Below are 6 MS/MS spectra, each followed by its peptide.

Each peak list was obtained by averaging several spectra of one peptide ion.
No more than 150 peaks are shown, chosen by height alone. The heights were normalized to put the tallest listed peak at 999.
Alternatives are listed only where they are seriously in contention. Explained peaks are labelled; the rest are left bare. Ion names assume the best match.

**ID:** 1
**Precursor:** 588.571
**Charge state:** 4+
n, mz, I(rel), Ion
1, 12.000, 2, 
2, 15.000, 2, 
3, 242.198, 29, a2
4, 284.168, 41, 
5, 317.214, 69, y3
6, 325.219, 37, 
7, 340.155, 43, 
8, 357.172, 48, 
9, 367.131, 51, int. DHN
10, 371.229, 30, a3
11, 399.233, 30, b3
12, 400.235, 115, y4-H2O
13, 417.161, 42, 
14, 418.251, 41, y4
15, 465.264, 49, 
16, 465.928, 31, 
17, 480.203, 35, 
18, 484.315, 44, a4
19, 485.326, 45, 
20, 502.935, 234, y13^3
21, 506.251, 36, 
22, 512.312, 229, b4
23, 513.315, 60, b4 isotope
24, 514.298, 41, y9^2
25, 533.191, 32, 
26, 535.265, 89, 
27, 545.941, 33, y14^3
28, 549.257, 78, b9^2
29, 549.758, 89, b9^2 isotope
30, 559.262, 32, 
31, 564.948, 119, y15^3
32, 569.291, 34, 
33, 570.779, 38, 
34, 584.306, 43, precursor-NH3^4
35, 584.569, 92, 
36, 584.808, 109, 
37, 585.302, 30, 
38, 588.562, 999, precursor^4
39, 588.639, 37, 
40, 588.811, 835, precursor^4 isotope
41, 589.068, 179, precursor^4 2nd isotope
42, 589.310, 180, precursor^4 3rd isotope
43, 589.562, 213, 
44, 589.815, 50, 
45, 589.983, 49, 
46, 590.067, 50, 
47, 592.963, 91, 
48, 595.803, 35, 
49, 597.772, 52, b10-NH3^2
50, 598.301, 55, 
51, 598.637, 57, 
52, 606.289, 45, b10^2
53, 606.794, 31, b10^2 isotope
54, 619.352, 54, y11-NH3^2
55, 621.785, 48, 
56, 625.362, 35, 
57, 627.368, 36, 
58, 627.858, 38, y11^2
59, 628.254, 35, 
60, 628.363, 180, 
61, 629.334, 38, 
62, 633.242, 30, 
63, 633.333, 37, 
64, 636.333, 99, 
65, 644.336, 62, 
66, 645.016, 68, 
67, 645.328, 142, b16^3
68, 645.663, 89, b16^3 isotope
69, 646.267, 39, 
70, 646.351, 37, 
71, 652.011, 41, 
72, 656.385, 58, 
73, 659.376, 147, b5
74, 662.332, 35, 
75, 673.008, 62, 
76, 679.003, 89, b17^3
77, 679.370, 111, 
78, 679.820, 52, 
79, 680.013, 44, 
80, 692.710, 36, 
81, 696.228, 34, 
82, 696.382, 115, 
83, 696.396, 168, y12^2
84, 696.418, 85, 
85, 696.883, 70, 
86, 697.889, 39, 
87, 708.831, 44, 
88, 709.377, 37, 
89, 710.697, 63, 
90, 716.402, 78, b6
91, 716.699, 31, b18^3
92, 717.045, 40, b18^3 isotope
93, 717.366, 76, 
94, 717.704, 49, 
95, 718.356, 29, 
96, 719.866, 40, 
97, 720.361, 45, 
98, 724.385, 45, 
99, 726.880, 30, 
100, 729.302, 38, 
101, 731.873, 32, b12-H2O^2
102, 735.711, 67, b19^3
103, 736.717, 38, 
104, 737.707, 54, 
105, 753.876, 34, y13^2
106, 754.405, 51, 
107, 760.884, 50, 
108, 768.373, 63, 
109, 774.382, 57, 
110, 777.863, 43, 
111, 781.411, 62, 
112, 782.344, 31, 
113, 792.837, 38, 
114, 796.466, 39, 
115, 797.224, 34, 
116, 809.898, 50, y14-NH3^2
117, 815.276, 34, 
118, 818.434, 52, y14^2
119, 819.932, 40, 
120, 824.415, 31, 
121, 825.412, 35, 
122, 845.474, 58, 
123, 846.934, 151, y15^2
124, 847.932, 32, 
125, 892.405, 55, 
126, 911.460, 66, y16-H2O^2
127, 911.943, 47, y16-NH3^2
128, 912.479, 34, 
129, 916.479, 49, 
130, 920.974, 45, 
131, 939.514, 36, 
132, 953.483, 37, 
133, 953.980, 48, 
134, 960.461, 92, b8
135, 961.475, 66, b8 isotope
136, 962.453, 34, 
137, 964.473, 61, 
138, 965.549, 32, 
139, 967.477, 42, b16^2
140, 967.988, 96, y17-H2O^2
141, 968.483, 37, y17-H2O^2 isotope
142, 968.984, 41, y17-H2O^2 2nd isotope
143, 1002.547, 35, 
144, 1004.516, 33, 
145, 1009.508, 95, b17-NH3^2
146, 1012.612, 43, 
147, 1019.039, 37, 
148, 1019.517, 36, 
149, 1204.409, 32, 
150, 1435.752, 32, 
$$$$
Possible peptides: {"RLELFGEDHNIRPGWLTLGK": "almost certain, 99%"}
PTMs: none | Elemental formula: C107H167N31O29 | Matched intensity: 52% | Order not shown by the fragments: R1-E3, R12-L16

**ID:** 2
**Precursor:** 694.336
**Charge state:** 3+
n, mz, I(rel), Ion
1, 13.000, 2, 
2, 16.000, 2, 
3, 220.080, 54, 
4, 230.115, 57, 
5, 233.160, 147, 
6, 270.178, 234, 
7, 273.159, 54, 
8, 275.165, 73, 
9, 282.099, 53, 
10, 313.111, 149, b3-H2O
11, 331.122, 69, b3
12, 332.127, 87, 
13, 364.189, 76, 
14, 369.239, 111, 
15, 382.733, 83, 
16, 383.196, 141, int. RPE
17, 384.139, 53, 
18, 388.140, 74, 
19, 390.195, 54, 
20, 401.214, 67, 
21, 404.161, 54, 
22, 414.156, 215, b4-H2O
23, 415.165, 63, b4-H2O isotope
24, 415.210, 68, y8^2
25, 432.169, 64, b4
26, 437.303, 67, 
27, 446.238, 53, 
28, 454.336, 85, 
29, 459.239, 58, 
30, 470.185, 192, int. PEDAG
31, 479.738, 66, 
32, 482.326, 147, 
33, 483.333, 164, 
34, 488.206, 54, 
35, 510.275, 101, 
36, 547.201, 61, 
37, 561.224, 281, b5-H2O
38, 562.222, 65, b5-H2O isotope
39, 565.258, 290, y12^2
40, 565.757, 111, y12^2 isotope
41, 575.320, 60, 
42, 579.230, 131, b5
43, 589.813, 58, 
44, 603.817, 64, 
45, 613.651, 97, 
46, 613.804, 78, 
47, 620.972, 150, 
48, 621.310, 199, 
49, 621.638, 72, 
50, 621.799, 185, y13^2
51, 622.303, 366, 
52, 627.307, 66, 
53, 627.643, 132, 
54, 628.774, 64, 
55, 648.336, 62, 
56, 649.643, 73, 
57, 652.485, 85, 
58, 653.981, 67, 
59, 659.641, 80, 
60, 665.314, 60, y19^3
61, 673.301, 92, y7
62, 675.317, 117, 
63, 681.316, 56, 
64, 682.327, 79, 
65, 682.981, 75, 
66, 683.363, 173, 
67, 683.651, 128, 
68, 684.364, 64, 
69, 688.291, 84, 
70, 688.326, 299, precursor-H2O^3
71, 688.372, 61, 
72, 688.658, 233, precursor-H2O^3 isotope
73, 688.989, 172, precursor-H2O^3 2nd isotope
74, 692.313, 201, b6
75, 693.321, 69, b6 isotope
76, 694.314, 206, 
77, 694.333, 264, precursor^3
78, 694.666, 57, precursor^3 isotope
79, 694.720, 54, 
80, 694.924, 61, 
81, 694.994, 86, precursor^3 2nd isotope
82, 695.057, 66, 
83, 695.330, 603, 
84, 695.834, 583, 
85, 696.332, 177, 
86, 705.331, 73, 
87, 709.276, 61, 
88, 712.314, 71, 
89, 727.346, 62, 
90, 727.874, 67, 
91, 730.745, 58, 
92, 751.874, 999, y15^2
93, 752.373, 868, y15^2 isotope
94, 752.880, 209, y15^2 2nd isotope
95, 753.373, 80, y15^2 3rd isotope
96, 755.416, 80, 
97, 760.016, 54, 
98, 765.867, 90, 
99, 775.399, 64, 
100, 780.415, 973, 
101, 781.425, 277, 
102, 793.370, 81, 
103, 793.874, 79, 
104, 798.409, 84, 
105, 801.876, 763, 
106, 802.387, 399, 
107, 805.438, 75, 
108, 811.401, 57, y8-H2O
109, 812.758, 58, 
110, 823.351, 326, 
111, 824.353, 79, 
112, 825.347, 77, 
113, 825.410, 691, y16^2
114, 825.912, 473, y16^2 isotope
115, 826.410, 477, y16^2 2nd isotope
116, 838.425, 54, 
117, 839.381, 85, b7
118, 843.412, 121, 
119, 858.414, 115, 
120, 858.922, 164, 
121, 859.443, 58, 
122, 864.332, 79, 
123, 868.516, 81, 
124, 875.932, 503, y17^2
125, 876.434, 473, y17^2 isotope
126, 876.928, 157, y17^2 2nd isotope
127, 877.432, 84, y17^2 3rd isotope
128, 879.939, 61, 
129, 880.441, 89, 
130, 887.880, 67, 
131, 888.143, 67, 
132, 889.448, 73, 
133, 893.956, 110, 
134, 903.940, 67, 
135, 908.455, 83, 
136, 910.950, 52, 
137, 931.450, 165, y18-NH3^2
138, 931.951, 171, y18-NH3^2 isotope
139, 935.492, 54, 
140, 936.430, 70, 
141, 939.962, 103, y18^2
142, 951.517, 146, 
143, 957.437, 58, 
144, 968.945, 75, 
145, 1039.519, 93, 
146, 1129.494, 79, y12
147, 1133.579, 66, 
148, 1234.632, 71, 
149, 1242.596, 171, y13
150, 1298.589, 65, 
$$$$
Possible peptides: {"SDQTFLFLGDGARPEDAGGK": "highly likely, 90%"}
PTMs: none | Elemental formula: C90H137N25O32 | Matched intensity: 43% | Order not shown by the fragments: G9-A12, P14-K20

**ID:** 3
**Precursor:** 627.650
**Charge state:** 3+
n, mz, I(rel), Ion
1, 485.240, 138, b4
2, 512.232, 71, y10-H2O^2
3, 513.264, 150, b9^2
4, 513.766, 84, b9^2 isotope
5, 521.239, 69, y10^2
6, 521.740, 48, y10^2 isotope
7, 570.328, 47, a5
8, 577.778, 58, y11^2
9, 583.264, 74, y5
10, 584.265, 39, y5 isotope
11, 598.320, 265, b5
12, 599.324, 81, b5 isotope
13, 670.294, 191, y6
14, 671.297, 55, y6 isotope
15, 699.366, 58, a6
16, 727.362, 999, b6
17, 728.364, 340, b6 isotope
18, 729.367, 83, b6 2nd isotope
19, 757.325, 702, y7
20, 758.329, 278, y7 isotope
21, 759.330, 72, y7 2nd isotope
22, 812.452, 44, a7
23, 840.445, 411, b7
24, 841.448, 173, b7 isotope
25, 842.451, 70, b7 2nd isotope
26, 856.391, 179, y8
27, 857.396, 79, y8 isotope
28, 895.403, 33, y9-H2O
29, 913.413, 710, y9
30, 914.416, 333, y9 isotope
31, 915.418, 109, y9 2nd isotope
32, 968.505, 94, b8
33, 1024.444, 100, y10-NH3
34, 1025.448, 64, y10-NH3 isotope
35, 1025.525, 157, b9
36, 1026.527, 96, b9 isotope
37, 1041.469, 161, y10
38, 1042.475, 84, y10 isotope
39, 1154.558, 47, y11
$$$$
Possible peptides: {"RQEALELQGVSSSFSDK": "almost certain, 99%"}
PTMs: none | Elemental formula: C79H129N23O30 | Matched intensity: 100% | Order not shown by the fragments: R1-A4, S13-K17

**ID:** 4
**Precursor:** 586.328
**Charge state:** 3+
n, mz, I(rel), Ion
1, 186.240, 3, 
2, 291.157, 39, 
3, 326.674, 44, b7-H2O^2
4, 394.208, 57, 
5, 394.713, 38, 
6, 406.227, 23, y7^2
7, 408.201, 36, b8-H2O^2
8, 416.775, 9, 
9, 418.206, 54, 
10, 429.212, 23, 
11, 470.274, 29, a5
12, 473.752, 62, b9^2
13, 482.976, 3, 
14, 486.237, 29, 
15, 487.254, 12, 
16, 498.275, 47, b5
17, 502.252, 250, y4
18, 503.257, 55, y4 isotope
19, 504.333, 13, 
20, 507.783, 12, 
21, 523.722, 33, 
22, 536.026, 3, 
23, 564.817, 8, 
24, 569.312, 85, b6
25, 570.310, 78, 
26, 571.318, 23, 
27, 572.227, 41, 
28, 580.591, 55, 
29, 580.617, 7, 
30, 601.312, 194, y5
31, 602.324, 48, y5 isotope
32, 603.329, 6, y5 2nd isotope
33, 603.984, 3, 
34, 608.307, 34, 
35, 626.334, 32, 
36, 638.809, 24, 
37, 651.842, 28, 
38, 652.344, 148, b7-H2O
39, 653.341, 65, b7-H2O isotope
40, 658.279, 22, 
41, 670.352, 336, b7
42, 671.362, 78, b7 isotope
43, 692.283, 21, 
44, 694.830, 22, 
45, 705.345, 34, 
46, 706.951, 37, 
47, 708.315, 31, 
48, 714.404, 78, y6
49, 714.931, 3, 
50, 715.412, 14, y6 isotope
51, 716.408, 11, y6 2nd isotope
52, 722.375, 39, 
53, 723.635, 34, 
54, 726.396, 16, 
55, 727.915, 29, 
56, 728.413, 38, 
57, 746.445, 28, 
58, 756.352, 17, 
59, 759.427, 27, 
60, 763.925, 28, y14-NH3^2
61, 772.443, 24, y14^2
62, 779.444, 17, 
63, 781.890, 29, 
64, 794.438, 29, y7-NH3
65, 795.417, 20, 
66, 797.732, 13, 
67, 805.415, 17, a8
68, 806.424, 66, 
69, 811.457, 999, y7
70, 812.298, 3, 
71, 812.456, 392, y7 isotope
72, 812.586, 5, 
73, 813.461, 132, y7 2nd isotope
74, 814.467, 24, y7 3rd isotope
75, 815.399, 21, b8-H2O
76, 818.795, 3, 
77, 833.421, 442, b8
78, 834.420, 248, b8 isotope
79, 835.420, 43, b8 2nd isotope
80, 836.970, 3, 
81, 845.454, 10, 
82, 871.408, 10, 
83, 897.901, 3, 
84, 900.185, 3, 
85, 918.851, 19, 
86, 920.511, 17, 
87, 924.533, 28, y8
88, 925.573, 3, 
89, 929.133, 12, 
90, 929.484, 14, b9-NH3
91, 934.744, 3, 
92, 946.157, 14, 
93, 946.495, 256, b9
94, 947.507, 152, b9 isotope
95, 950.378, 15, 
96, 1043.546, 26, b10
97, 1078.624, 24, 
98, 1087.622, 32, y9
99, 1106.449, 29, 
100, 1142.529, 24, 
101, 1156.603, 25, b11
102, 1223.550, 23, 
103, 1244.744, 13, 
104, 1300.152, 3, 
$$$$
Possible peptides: {"RGNAVATYLPLVPTER": "almost certain, 99%"}
PTMs: none | Elemental formula: C78H129N23O23 | Matched intensity: 76% | Order not shown by the fragments: R1-G2, N3-V5, P13-R16

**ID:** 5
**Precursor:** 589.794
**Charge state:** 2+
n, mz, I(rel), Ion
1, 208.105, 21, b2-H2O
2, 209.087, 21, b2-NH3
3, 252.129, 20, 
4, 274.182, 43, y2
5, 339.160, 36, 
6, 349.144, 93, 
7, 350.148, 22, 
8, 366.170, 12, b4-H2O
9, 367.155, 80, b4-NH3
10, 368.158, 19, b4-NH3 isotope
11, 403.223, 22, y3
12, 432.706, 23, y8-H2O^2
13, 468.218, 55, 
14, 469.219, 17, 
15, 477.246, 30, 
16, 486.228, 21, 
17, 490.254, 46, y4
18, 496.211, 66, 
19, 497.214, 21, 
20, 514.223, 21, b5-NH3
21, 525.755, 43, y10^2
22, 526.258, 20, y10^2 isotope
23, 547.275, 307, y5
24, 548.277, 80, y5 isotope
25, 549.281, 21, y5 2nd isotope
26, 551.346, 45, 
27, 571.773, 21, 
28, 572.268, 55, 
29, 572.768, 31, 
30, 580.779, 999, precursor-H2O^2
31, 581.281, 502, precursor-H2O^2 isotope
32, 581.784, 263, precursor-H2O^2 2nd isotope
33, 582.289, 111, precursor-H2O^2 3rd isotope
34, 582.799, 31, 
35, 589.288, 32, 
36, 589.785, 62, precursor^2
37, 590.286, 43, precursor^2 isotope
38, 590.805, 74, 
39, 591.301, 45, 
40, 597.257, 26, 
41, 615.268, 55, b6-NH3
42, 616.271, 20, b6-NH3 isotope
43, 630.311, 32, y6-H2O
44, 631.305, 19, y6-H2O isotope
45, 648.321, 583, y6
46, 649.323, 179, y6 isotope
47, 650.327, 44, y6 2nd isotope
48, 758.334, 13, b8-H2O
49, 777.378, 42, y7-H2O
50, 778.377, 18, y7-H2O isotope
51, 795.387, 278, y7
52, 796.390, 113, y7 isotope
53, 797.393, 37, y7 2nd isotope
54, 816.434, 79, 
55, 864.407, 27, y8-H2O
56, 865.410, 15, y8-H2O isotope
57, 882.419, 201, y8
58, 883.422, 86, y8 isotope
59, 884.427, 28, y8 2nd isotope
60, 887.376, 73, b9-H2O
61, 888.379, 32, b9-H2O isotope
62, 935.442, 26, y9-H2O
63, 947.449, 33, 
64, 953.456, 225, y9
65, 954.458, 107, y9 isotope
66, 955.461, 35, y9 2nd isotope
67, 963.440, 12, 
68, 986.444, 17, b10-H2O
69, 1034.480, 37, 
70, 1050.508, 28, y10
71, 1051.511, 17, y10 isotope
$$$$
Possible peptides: {"QPASFTGSEVR": "almost certain, 99%"}
PTMs: none | Elemental formula: C50H79N15O18 | Matched intensity: 85% | Order not shown by the fragments: V10-R11

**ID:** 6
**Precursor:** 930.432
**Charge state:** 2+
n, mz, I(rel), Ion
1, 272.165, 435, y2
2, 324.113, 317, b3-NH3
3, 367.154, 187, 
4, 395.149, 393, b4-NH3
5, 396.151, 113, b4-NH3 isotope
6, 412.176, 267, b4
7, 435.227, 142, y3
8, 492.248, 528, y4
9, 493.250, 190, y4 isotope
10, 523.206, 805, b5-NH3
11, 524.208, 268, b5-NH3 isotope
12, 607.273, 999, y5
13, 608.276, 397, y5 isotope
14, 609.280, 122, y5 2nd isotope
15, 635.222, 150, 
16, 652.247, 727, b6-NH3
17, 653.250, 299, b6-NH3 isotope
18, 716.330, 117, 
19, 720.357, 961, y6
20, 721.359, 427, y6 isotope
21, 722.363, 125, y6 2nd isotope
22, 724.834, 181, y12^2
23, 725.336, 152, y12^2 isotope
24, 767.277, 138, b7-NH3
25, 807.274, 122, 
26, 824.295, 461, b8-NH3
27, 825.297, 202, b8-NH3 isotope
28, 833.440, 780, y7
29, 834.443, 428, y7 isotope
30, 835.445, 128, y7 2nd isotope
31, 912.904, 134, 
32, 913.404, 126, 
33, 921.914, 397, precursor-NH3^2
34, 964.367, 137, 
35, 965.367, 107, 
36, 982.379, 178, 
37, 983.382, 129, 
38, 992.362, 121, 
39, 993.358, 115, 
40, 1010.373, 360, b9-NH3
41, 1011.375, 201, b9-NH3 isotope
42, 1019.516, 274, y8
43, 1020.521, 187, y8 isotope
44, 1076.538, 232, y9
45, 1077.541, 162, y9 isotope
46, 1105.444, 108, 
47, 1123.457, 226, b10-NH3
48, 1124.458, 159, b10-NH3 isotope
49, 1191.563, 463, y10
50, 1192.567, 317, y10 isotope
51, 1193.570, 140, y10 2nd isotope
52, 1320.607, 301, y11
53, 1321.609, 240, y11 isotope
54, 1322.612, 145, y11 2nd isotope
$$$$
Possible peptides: {"QPDAQEN[Deamidated]GWLLDGYPR": "almost certain, 99%"}
PTMs: deamidation on N7 | Elemental formula: C82H118N22O28 | Matched intensity: 89% | Order not shown by the fragments: Q1-A4, P15-R16

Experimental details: Sampled organism(s): Zea mays. Fragmentation = CID.